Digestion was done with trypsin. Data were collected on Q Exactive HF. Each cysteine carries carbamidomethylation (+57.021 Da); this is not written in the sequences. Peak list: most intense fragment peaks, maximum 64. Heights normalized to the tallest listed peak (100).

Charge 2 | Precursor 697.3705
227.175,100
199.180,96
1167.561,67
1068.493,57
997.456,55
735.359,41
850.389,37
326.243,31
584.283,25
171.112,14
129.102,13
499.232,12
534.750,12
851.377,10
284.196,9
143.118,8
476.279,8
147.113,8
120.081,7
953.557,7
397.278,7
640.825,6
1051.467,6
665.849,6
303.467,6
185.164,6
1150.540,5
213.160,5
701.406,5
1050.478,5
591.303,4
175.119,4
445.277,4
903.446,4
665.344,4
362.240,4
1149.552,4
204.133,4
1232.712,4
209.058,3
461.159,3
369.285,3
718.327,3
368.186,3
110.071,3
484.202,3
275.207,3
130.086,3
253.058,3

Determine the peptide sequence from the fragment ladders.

Precursor record: m/z 697.3705 | charge 2+ | neutral mass 1392.726 Da.

y series (read from the C-terminus; start 19.018, water plus a proton):
y1 147.113: +128.095 = K
y2 275.207: +128.094 = K
y3 362.240: +87.033 = S
y4 476.279: +114.039 = N
y5 591.303: +115.024 = D
y7 735.359: +144.056 = a gap that fits G + S (order open)
y8 850.389: +115.030 = D
y9 997.456: +147.067 = F
y10 1068.493: +71.037 = A
y11 1167.561: +99.068 = V
Interval from the last y ion to the full peptide (MH+): 226.17 = a mass that would fit L/I + L/I

b ladder, starting at 1.007 for a proton, read from the N-terminus:
b2 227.175: +226.168 = a mass that would fit L/I + L/I
b3 326.243: +99.068 = V
b4 397.278: +71.035 = A

The steps fix {226.168}VAFD{144.056}DNSKK, where a mass stands for residues that they leave open.

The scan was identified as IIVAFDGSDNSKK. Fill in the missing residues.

- II: calculated 226.168, observed 226.168
- GS: calculated 144.053, observed 144.056
Total: 1392.725 Da calculated, 1392.726 Da from the precursor.

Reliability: confident
Fragment ions: {"b2": 227.175, "a2": 199.180, "y11": 1167.561, "y10": 1068.493, "y9": 997.456, "y7": 735.359, "y8": 850.389, "b3": 326.243, "y11 2+": 584.283, "int(VA)": 171.112, "y1-H2O": 129.102, "y9 2+": 499.232, "y10 2+": 534.750, "int(IVA)": 284.196, "int(VA-CO)": 143.118, "y4": 476.279, "y1": 147.113, "Imm-F": 120.081, "b4": 397.278, "y12 2+": 640.825, "y10-NH3": 1051.467, "int(IV-CO)": 185.164, "y11-NH3": 1150.540, "int(IV)": 213.160, "y10-H2O": 1050.478, "y5": 591.303, "y3": 362.240, "y11-H2O": 1149.552, "a4": 369.285, "y7-NH3": 718.327, "y7 2+": 368.186, "y2": 275.207, "y1-NH3": 130.086}